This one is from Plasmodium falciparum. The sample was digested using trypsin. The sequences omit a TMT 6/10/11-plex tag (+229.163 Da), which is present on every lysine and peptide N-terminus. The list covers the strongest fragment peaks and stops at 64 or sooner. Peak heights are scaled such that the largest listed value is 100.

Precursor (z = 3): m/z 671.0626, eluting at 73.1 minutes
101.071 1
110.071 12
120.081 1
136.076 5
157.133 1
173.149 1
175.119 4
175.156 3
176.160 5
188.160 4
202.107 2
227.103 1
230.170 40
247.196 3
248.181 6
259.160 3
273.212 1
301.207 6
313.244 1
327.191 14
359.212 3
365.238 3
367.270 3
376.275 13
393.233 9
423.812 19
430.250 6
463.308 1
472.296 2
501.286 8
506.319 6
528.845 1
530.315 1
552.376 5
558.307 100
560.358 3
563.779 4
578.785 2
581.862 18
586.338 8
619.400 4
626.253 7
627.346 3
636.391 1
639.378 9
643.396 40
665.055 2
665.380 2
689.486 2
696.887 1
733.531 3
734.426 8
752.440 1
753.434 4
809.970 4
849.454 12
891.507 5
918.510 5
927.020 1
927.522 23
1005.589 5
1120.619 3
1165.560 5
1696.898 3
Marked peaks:
* 376.28 = y_1+
* 733.53 = y_2+
* 367.27 = y_2++
* 423.81 = y_3++
* 581.86 = y_6++
* 639.38 = y_7++
* 696.89 = y_8++
* 753.43 = y_9++
* 809.97 = y_10++
* 393.23 = b_1+
* 506.32 = b_2+
* 619.40 = b_3+
* 734.43 = b_4+
* 849.45 = b_5+
* 1165.56 = b_8+
* 365.24 = a_1+
* 665.06 = p-H2O+++
* 665.38 = p-NH3+++
* 136.08 = immonium Y
* 230.17 = whole tag
Suggested sequence: YLLDN[Deamidated]SNDIKK, probability 99%
Molecular formula: C82[13C]12H154N17[15N]3O27; Bond coverage: 8 of 10; Source protein: High molecular weight rhoptry protein 2 (RhopH2, Q8I060); Residues: 159-169; Organism: Plasmodium falciparum; Observed mass: 2010.166 Da